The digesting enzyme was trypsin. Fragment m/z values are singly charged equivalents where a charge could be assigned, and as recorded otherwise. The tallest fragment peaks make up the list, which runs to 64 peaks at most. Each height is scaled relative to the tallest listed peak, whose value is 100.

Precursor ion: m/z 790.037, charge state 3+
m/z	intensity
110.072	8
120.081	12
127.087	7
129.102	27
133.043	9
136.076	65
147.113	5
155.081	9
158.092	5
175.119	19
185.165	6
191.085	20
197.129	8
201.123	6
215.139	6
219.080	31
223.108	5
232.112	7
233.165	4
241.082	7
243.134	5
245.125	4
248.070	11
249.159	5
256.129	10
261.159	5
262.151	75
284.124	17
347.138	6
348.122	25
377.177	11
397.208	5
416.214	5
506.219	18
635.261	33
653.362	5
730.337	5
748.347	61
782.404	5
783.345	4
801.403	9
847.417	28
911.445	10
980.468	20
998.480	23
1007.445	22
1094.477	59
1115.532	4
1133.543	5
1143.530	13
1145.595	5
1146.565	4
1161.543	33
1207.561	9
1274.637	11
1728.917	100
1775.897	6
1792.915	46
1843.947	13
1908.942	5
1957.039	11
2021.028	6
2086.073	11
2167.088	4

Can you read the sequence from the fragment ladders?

Converting the precursor at m/z 790.037 (3+) to neutral mass gives 2367.089 Da.

y ladder, read from the C-terminal end, beginning with water plus a proton (19.018):
y1 175.119: +156.101 = R
y2 262.151: +87.032 = S
y3 377.177: +115.026 = D
y4 506.219: +129.042 = E
y5 635.261: +129.042 = E
y6 748.347: +113.086 = L/I
y7 847.417: +99.070 = V
y8 1007.445: +160.028 = C(+57.02)
y9 1094.477: +87.032 = S
y10 1207.561: +113.084 = L/I
Delta mass, final y ion to intact peptide (MH+): 1160.54 = a stretch that the mass alone does not identify

b series, read from the N-terminus, beginning at a proton (1.007):
b? 653.362: +652.355 = a stretch that the mass alone does not identify
b? 782.404: +129.042 = E
b? 911.445: +129.041 = E
b? 998.480: +87.035 = S
b? 1161.543: +163.063 = Y
b? 1274.637: +113.094 = L/I

So far the sequence reads (652.355 Da)EESYLSC(+57.02)VLEEDSR, with masses in place of the unread parts. I and L are not distinguished.

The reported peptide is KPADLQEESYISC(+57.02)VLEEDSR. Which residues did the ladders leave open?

- KPADLQ: calculated 652.354, observed 652.355
Its calculated mass is 2367.090 Da, and the precursor gives 2367.089.

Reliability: 99%
Ion assignments: {"immonium C(cam)": 133.043, "immonium Y": 136.076, "y1-17": 158.092, "y1": 175.119, "int(IS)": 201.123, "int(LE-28)": 215.139, "int(LE)": 243.134, "y2-17": 245.125, "int(SC(+57.02))": 248.070, "y2": 262.151, "int(PAD)": 284.124, "int(SC(+57.02)V)": 347.138, "y3": 377.177, "int(PADL)": 397.208, "y4": 506.219, "y5": 635.261, "b6": 653.362, "y6-18": 730.337, "y6": 748.347, "b7": 782.404, "y7": 847.417, "b8": 911.445, "b9-18": 980.468, "b9": 998.480, "y8": 1007.445, "y9": 1094.477, "a10": 1133.543, "b10-18": 1143.530, "b10": 1161.543, "y10": 1207.561, "b11": 1274.637}